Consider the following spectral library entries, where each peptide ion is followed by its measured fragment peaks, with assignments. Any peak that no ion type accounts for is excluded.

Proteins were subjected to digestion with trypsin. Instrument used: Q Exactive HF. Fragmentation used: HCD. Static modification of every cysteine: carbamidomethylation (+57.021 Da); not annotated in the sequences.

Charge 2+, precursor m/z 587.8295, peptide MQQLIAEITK
<peaks>
129.102,363 y1-H2O;
130.086,168 y1-NH3;
147.112,294 y1;
201.087,251 internal-AE;
242.150,222 internal-QL;
243.080,305 b2-NH3;
248.161,750 y2;
260.106,955 b2;
314.172,372 internal-IAE;
355.236,143 internal-QLI;
361.245,344 y3;
388.166,500 b3;
415.219,139 internal-AEIT;
490.289,324 y4;
513.304,203 y9-H2O^2;
513.803,213 y9-NH3^2;
561.322,1000 y5;
674.408,770 y6;
787.489,771 y7;
898.529,417 y8-NH3;
915.553,610 y8;
1026.590,314 y9-NH3
</peaks>
Probability: 99%

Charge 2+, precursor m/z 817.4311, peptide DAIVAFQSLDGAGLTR
<peaks>
120.081,130 imm. F;
171.112,68 internal-VA;
175.119,149 y1;
187.071,243 b2;
272.161,135 a3;
276.135,103 internal-FQ;
284.199,73 internal-AIV;
300.155,780 b3;
357.177,164 internal-LDGA;
399.224,261 b4;
442.271,90 a5;
446.276,156 y4;
470.262,166 b5;
574.332,789 y6;
689.363,263 y7;
802.444,228 y8;
889.476,708 y9;
1000.523,133 y10-NH3;
1017.542,372 y10;
1164.607,873 y11;
1235.638,1000 y12;
1334.712,304 y13
</peaks>
Probability: 99%

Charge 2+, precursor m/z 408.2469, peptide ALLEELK
<peaks>
129.101,149 y1-H2O;
130.086,114 y1-NH3;
147.113,261 y1;
157.133,1000 a2;
185.128,201 b2;
215.139,194 internal-LE-CO;
243.134,303 internal-LE;
259.092,84 internal-EE;
260.197,225 y2;
371.230,178 y3-H2O;
372.176,364 internal-LEE;
389.242,61 y3;
485.260,78 internal-LLEE;
500.271,104 y4-H2O;
518.282,284 y4;
631.364,799 y5
</peaks>
Probability: 98%